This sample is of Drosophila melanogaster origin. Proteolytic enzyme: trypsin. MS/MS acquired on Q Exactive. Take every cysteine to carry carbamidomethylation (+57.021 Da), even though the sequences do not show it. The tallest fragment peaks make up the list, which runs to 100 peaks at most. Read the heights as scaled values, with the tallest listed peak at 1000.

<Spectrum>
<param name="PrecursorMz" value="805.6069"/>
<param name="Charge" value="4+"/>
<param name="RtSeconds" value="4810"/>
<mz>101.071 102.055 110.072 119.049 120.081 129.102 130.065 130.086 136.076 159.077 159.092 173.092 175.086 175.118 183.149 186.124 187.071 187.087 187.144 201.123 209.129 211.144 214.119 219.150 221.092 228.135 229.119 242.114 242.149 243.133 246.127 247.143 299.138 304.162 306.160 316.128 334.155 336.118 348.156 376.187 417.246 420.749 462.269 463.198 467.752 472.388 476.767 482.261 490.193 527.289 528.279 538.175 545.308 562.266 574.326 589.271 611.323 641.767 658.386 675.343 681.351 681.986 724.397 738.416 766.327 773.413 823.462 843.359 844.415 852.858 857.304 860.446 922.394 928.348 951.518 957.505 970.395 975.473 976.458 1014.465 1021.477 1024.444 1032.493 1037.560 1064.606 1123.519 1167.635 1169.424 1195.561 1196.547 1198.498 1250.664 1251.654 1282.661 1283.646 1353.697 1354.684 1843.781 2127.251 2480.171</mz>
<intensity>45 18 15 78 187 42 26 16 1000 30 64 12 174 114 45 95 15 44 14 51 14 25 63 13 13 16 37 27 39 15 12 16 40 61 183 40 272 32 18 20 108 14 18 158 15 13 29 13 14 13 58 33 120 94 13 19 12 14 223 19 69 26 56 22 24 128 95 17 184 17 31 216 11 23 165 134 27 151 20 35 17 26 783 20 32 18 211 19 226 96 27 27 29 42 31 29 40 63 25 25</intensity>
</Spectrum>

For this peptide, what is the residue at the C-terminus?
Residue: arginine (R).

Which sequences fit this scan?
FWEVISDEHCIDATGTYYGDSDLQLER (0.99)

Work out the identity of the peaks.
- y1, 175.12
- y2, 304.16
- y3, 417.25
- y3 2+, 209.13
- y4, 545.31
- y5, 658.39
- y6, 773.41
- y7, 860.45
- y8, 975.47
- y9, 1032.49
- y10, 1195.56
- b2, 334.16
- b3, 463.20
- b4, 562.27
- b5, 675.34
- b12 2+, 766.33
- y4-H2O, 527.29
- y4-NH3, 528.28
- y10-H2O 2+, 589.27
- b14-H2O 2+, 843.36
- b16-H2O, 1843.78
- b16-H2O 2+, 922.39
- a2, 306.16
- int TG, 159.08
- int AT, 173.09
- int DA, 187.07
- int IS, 201.12
- int YG, 221.09
- int EV, 229.12
- int LQ, 242.15
- int LE, 243.13
- int WE, 316.13
- int YGD, 336.12
- Imm-Q, 101.07
- Imm-E, 102.06
- Imm-H, 110.07
- Imm-F, 120.08
- Imm-Y, 136.08
- Imm-W, 159.09